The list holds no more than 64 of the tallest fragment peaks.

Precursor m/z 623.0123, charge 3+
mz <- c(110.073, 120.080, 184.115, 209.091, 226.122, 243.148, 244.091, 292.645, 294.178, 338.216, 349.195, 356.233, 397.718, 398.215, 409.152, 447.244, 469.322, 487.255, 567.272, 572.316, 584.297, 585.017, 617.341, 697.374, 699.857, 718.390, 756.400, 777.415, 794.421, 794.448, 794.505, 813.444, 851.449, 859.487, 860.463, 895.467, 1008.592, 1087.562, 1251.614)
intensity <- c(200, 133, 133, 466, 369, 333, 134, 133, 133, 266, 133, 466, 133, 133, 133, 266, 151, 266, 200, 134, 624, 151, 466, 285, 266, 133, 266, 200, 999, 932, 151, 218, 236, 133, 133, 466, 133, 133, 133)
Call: NKILFENLTPLHANSR
Posterior probability: 90%
Close rivals: none
Modified residues: none
Monoisotopic mass: 1866.0112 Da
Error: +2.1 ppm
Bonds covered: 7 of 15
From protein: Transcription termination factor Rho (rho, P0AG32)
Location: 129-144
Order taken from the database: N1-K2, F5-L8, H12-R16
Interpreted peaks:
584.297	y5
292.645	y5²⁺
697.374	y6
349.195	y6²⁺
794.421	y7
397.718	y7²⁺
895.467	y8
699.857	y12²⁺
756.400	y13²⁺
243.148	b2
356.233	b3
469.322	b4
567.272	y5-NH3
777.415	y7-NH3
226.122	b2-NH3
338.216	b3-H2O
794.448	b14-H2O²⁺
617.341	precursor-NH3³⁺
244.091	internal EN
110.073	immonium H
120.080	immonium F

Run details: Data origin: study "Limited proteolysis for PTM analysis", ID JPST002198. Digestion enzyme: trypsin. The data come from TripleTOF 5600.